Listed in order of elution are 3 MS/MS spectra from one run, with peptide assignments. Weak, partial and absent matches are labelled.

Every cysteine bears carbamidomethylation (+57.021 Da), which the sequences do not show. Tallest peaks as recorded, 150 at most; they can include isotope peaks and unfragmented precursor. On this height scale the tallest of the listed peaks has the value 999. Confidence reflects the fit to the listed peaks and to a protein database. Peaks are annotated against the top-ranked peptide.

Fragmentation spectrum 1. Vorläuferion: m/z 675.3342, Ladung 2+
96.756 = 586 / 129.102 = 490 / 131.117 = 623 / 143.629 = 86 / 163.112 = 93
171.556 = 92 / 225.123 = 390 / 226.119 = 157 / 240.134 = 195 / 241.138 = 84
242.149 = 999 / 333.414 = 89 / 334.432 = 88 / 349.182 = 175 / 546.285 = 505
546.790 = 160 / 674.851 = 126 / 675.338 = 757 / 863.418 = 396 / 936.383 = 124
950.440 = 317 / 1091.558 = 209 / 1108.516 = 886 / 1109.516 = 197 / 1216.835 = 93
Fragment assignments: 242.149: b2; 1108.516: y11; 675.338: prec^2; 863.418: y8; 225.123: b2-NH3; 1109.516: y11+i; 349.182: y3
Proposed peptides:
1) LQSASGEQSISSR [90%]

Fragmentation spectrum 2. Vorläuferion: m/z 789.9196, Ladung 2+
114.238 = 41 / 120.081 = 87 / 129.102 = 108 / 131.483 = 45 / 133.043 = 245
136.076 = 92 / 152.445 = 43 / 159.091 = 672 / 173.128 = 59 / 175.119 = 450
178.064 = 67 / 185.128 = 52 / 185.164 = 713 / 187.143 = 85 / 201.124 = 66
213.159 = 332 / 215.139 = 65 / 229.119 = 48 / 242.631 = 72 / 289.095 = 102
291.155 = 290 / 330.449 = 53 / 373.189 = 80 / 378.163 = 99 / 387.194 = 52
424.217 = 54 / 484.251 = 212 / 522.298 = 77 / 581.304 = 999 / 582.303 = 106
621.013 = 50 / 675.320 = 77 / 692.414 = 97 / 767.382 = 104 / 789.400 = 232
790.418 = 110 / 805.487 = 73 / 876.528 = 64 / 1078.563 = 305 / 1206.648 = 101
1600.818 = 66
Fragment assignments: 185.164: a2; 175.119: y1; 213.159: b2; 133.043: immonium C(cam); 1206.648: y11; 692.414: y6; 136.076: immonium Y; 373.189: b3; 522.298: y4; 675.320: y12-NH3^2; 805.487: y7; 876.528: y8
Proposed peptides:
1) VLCQSDAIAVYLAR [99%]

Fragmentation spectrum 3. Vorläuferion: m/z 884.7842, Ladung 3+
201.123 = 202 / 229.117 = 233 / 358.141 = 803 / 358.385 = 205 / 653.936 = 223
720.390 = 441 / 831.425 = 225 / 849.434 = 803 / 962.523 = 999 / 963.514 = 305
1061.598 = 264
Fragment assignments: 962.523: y8; 358.141: b3-H2O; 849.434: y7; 720.390: y6; 1061.598: y9; 229.117: b2; 831.425: y7-H2O; 201.123: a2
Proposed peptides:
1) EVM[Oxidation]FLNELEEILDVIEPTEFVK [60%]

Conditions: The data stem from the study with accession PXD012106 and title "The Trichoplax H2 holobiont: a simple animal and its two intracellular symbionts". This one is from Trichoplax sp. H2. Conditions of this sample: material: whole animals. Digested with trypsin. Spectra were recorded on Q Exactive using HCD fragmentation.